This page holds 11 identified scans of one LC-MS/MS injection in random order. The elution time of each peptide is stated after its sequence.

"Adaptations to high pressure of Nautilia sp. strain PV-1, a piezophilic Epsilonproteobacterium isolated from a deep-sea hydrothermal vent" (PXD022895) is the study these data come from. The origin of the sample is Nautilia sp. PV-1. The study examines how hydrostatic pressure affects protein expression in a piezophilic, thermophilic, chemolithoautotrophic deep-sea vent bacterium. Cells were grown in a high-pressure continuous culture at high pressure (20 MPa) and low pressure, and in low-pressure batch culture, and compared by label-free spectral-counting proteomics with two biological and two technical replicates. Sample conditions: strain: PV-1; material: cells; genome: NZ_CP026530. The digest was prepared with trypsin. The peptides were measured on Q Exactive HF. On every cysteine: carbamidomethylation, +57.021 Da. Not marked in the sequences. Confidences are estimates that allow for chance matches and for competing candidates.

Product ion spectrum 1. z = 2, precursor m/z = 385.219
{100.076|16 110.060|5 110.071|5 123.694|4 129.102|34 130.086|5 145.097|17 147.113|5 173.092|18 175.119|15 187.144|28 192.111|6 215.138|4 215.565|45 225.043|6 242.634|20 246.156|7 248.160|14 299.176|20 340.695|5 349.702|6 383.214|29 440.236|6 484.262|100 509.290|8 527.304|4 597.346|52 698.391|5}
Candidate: ATITHAR
Estimated probability: 0.99
Annotated peaks: {"y4": 484.262, "y5": 597.346, "y3": 383.214, "int TI-CO": 187.144, "y4++": 242.634, "y5++": 299.176, "b2": 173.092, "a2": 145.097, "y1": 175.119, "y2": 246.156, "y6++": 349.702, "y6": 698.391, "y6-H2O++": 340.695, "immonium H": 110.071, "int TI": 215.138}
Retention time: 18.9 min

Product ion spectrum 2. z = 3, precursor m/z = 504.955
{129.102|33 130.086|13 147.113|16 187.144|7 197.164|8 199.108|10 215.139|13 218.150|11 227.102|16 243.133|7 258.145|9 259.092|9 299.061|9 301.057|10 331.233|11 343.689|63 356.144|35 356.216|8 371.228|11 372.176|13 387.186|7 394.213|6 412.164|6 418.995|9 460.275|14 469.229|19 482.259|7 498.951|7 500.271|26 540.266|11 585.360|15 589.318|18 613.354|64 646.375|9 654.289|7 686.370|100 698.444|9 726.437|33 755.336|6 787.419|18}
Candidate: KEELLLTPEELAK
Estimated probability: 0.99
Annotated peaks: {"y6": 686.370, "b5": 613.354, "y6++": 343.689, "int PEE": 356.144, "y1-H2O": 129.102, "b6": 726.437, "b4": 500.271, "int PEEL": 469.229, "y5": 589.318, "y7": 787.419, "y1": 147.113, "int PE": 227.102, "a5": 585.360, "y4": 460.275, "int EEL": 372.176, "int LT": 215.139, "y1-NH3": 130.086, "y2": 218.150, "int PEELA": 540.266, "y3": 331.233, "int TP": 199.108, "b2": 258.145, "a6": 698.444, "int EE": 259.092, "int ELL": 356.216, "int EL": 243.133, "parent-H2O+++": 498.951, "b4-H2O": 482.259, "int LT-CO": 187.144, "b3": 387.186, "y7++": 394.213}
Retention time: 112.1 min

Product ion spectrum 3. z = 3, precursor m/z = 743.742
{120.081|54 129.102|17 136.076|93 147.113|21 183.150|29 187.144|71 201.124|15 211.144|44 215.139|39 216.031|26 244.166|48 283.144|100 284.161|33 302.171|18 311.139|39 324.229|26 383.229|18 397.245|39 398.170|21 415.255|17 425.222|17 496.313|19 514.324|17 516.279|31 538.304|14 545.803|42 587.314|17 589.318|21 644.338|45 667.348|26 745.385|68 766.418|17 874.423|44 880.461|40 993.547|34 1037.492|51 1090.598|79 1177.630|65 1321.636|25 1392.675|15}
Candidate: TLSIVPLLAGGGLYETGAGGSAPK
Estimated probability: 0.99
Annotated peaks: {"immonium Y": 136.076, "a2": 187.144, "y9": 745.385, "y11": 1037.492, "y2": 244.166, "y8": 644.338, "int PL": 211.144, "y10": 874.423, "b4-H2O": 397.245, "b2": 215.139, "b3-H2O": 284.161, "y6": 516.279, "int PL-CO": 183.150, "int PLL": 324.229, "y15": 1321.636, "y1": 147.113, "b5-H2O": 496.313, "b3": 302.171, "y1-H2O": 129.102, "b5": 514.324, "y7": 587.314, "b4": 415.255, "int LS": 201.124, "y16": 1392.675}
Likely interfering peptide: FYSPLNVEIFMK, charge 2, m/z 744.38; its peaks: b2 311.139, b3 398.170, y3 425.222, y4 538.304, y5 667.348, y6 766.418, y7 880.461, y8 993.547, y9 1090.598, y10 1177.630
Retention time: 145.4 min

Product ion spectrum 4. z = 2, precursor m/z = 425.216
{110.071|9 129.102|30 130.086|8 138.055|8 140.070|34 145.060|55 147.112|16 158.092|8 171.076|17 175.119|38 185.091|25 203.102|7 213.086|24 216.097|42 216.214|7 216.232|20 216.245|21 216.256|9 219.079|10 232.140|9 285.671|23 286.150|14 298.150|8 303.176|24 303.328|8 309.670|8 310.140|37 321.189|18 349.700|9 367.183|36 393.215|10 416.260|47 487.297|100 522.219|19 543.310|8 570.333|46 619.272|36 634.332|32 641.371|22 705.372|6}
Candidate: SGAM(+15.99)ALQR
Estimated probability: 0.99
Annotated peaks: {"y4": 487.297, "b2": 145.060, "y3": 416.260, "y5-CH4SO": 570.333, "b3": 216.097, "y1": 175.119, "y5": 634.332, "y2": 303.176, "y6-CH4SO": 641.371, "y2-NH3": 286.150, "parent-CH4SO++": 393.215, "int AM(+15.99)": 219.079, "y1-NH3": 158.092, "y6": 705.372}
Retention time: 27.7 min

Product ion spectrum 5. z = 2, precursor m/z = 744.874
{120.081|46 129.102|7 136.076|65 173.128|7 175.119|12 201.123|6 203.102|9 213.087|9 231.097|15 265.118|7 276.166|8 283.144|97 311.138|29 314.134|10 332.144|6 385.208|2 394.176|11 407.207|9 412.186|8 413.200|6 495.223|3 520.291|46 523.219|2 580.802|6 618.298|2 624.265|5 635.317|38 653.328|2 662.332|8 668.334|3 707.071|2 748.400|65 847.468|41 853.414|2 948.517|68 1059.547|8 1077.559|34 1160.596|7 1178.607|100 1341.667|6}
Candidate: FYTETVLDLMTR
Estimated probability: 0.99
Annotated peaks: {"y10": 1178.607, "a2": 283.144, "y8": 948.517, "immonium Y": 136.076, "y6": 748.400, "y4": 520.291, "immonium F": 120.081, "y7": 847.468, "y5": 635.317, "y9": 1077.559, "b2": 311.138, "int TE": 231.097, "y1": 175.119, "b3-H2O": 394.176, "int TET-H2O": 314.134, "y3": 407.207, "int TE-CO": 203.102, "int TE-H2O": 213.087, "y2": 276.166, "y9-H2O": 1059.547, "b3": 412.186, "y11-H2O++": 662.332, "int TV-CO": 173.128, "y10-H2O": 1160.596, "int YT": 265.118, "int TET": 332.144, "y10-H2O++": 580.802, "y11": 1341.667, "int TV": 201.123, "b5-H2O": 624.265, "b4-H2O": 523.219}
Retention time: 141.0 min

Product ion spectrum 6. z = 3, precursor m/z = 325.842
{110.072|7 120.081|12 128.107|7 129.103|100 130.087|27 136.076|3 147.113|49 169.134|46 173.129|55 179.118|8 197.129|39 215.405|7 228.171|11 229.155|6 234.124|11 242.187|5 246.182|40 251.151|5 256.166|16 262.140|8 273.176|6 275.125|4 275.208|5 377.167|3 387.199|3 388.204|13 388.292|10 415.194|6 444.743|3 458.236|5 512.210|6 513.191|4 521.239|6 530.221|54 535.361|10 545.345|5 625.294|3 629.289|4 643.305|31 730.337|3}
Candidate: SIREEDVK
Estimated probability: 0.99
Annotated peaks: {"y1-H2O": 129.103, "a2": 173.129, "int REED": 530.221, "y1": 147.113, "y2": 246.182, "y1-NH3": 130.087, "y6++": 388.204, "y2-H2O": 228.171, "b3++": 179.118, "y2-NH3": 229.155, "int REE": 415.194, "y7++": 444.743, "b6": 730.337}
Retention time: 26.0 min

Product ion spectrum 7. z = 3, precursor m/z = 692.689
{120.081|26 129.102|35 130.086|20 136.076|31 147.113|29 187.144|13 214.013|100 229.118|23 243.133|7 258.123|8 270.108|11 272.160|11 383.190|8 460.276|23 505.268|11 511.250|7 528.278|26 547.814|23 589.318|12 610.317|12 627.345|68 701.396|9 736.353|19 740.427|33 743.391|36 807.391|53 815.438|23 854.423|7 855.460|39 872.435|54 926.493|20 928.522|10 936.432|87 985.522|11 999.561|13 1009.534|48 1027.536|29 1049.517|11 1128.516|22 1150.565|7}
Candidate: KDVNAVIDATIEAM(+15.99)EEALK
Estimated probability: 0.99
Annotated peaks: {"y8": 936.432, "b6": 627.345, "y8-CH4SO": 872.435, "y7": 807.391, "b10-H2O": 1009.534, "b8": 855.460, "y7-CH4SO": 743.391, "y1-H2O": 129.102, "b7": 740.427, "b10": 1027.536, "y1": 147.113, "b5": 528.278, "int ID": 229.118, "y4": 460.276, "b9": 926.493, "y1-NH3": 130.086, "y6": 736.353, "b6-NH3": 610.317, "y5": 589.318, "y9-CH4SO": 985.522, "y9": 1049.517, "b10-H2O++": 505.268, "int IE": 243.133, "y10": 1150.565, "b5-NH3": 511.250}
Retention time: 133.3 min

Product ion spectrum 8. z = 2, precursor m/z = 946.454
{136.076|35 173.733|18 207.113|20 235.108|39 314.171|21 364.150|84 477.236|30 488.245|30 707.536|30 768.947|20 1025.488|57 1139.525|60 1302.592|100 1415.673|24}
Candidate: YAELIYNGFWFSPER
Estimated probability: 0.99
Annotated peaks: {"y10": 1302.592, "b3": 364.150, "y9": 1139.525, "y8": 1025.488, "b2": 235.108, "immonium Y": 136.076, "b4": 477.236, "y4": 488.245, "y11": 1415.673, "int AEL": 314.171, "a2": 207.113}
Retention time: 145.6 min

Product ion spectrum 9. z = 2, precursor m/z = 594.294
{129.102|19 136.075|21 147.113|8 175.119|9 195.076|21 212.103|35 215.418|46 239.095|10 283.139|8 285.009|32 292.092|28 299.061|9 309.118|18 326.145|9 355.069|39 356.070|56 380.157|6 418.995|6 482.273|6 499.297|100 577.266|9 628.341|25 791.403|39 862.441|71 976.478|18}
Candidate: NPNAYEPGAVR
Estimated probability: 0.99
Annotated peaks: {"y5": 499.297, "y8": 862.441, "y7": 791.403, "b2": 212.103, "y6": 628.341, "b2-NH3": 195.076, "immonium Y": 136.075, "y9": 976.478, "b3-NH3": 309.118, "b3": 326.145, "y1": 175.119, "int PNA": 283.139, "b4-NH3": 380.157, "y5-NH3": 482.273}
Retention time: 45.9 min

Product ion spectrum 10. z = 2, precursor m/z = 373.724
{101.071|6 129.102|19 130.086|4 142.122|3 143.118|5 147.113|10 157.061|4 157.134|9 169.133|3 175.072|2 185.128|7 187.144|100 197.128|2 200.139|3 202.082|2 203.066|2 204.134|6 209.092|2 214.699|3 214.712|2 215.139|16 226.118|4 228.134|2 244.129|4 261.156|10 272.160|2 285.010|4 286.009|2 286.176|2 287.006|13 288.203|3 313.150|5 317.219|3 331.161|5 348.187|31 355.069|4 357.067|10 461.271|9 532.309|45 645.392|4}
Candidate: TLAISNK
Estimated probability: 0.99
Annotated peaks: {"a2": 187.144, "y5": 532.309, "y3": 348.187, "y1-H2O": 129.102, "b2": 215.139, "y1": 147.113, "y2": 261.156, "int LA-CO": 157.134, "y4": 461.271, "int LA": 185.128, "y3-NH3": 331.161, "y1-NH3": 130.086, "y6": 645.392, "y2-NH3": 244.129, "b2-H2O": 197.128, "int SN": 202.082, "b3": 286.176, "int AIS": 272.160}
Retention time: 38.9 min

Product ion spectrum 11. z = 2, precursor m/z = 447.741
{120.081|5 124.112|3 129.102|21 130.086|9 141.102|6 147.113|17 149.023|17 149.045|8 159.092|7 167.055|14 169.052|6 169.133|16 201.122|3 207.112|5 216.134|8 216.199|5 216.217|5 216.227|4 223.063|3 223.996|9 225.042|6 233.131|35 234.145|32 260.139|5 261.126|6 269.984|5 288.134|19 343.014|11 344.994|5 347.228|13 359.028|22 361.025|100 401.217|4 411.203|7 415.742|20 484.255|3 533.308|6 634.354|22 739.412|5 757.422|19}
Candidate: M(+15.99)ITWISK
Estimated probability: 0.99
Annotated peaks: {"a2": 233.131, "y2": 234.145, "y5": 634.354, "y1-H2O": 129.102, "parent-CH4SO++": 415.742, "y1": 147.113, "y3": 347.228, "y1-NH3": 130.086, "y2-H2O": 216.134, "immonium W": 159.092, "y4": 533.308, "b2": 261.126, "int ITW": 401.217, "b4-CH4SO": 484.255}
Retention time: 76.5 min